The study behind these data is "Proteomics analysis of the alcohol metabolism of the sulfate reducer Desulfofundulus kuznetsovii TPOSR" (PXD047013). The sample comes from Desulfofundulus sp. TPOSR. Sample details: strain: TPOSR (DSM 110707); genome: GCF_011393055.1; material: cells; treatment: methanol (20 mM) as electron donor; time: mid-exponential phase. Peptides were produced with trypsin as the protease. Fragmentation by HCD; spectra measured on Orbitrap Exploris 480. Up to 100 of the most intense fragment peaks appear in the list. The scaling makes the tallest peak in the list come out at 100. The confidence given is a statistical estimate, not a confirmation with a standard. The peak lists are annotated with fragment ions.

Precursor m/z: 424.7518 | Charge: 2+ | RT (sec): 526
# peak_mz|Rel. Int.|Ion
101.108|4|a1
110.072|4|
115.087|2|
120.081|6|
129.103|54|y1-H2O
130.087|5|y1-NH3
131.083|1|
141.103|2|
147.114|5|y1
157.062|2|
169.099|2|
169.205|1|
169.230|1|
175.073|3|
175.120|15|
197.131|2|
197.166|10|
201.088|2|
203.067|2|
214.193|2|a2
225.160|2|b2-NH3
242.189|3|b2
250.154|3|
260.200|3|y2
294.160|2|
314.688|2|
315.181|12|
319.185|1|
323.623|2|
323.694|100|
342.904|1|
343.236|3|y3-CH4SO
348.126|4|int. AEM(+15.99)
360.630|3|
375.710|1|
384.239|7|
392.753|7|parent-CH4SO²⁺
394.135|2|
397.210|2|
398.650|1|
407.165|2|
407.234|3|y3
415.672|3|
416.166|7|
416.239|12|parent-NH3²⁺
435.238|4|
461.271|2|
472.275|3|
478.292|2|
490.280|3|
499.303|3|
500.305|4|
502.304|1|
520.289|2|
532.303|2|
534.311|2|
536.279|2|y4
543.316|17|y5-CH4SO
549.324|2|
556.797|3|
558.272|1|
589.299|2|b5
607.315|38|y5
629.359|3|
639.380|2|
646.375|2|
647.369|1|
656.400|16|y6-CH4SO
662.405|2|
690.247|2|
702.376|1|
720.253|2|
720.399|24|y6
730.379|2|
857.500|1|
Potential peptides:
#1 KIAEM(+15.99)LK (prob. 99%)
Modified residues: oxidation on M5 | Formula: C37H69N9O11S | Matched intensity: 44% | Source protein: CO-methylating acetyl-CoA synthase corrinoid iron-sulfur protein large subunit (SAMN02745219_00979, A0A1M6DNA6) | Position in protein: 385-391 | Neutral mass: 847.489 Da | Stretches of unproven order: none